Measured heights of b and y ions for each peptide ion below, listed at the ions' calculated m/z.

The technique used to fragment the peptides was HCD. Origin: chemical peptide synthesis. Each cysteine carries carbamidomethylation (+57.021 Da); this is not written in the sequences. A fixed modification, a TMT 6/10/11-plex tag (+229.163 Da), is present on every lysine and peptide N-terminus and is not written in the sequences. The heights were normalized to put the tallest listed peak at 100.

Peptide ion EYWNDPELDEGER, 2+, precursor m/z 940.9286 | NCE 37
| 175.119 | 32 | "y1"
| 304.162 | 2 | "y2"
| 359.213 | 51 | "b1"
| 361.183 | 28 | "y3"
| 490.226 | 63 | "y4"
| 522.276 | 33 | "b2"
| 605.253 | 5 | "y5"
| 708.355 | 11 | "b3"
| 718.337 | 13 | "y6"
| 822.398 | 11 | "b4"
| 937.425 | 47 | "b5"
| 944.432 | 100 | "y8"
| 1034.478 | 1 | "b6"
| 1059.459 | 1 | "y9"
| 1163.521 | 4 | "b7"
| 1173.502 | 2 | "y10"
| 1359.581 | 3 | "y11"
| 1391.632 | 2 | "b9"
| 1522.645 | 3 | "y12"

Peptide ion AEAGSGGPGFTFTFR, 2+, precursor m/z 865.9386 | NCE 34
| 175.119 | 54 | "y1"
| 301.207 | 59 | "b1"
| 322.187 | 11 | "y2"
| 423.235 | 10 | "y3"
| 430.250 | 100 | "b2"
| 486.751 | 1 | "y8 2+"
| 501.287 | 39 | "b3"
| 558.308 | 26 | "b4"
| 570.303 | 10 | "y4"
| 645.341 | 25 | "b5"
| 671.351 | 11 | "y5"
| 702.362 | 23 | "b6"
| 759.383 | 49 | "b7"
| 818.420 | 3 | "y6"
| 875.441 | 3 | "y7"
| 913.458 | 26 | "b9"
| 972.494 | 13 | "y8"
| 1029.515 | 11 | "y9"
| 1060.526 | 20 | "b10"
| 1086.537 | 17 | "y10"
| 1161.574 | 13 | "b11"
| 1173.569 | 12 | "y11"
| 1230.590 | 32 | "y12"
| 1301.627 | 37 | "y13"
| 1308.642 | 7 | "b12"
| 1409.690 | 5 | "b13"
| 1430.670 | 24 | "y14"
| 1556.758 | 7 | "b14"

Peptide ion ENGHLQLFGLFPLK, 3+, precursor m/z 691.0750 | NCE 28
| 293.710 | 16 | "y3 2+"
| 334.172 | 10 | "b4 2+"
| 367.244 | 5 | "y4 2+"
| 376.276 | 16 | "y1"
| 390.714 | 13 | "b5 2+"
| 454.743 | 67 | "b6 2+"
| 489.360 | 6 | "y2"
| 511.285 | 63 | "b7 2+"
| 584.819 | 39 | "b8 2+"
| 586.413 | 100 | "y3"
| 613.330 | 59 | "b9 2+"
| 667.336 | 10 | "b4"
| 669.872 | 59 | "b10 2+"
| 733.481 | 53 | "y4"
| 743.406 | 36 | "b11 2+"
| 780.420 | 6 | "b5"
| 846.565 | 7 | "y5"
| 903.586 | 37 | "y6"
| 1050.655 | 10 | "y7"
| 1163.739 | 5 | "y8"

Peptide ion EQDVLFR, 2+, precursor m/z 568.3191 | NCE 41
| 175.119 | 47 | "y1"
| 322.187 | 8 | "y2"
| 359.213 | 13 | "b1"
| 435.271 | 6 | "y3"
| 487.271 | 10 | "b2"
| 534.340 | 46 | "y4"
| 602.298 | 100 | "b3"
| 649.367 | 4 | "y5"
| 701.367 | 40 | "b4"
| 777.425 | 10 | "y6"
| 814.451 | 18 | "b5"

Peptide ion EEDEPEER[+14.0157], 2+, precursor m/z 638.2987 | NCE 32
| 189.135 | 54 | "y1"
| 318.177 | 100 | "y2"
| 359.213 | 15 | "b1"
| 488.255 | 13 | "b2"
| 544.273 | 56 | "y4"
| 603.282 | 96 | "b3"
| 673.315 | 72 | "y5"
| 732.325 | 74 | "b4"
| 788.342 | 10 | "y6"
| 917.385 | 11 | "y7"
| 958.420 | 67 | "b6"
| 1087.463 | 39 | "b7"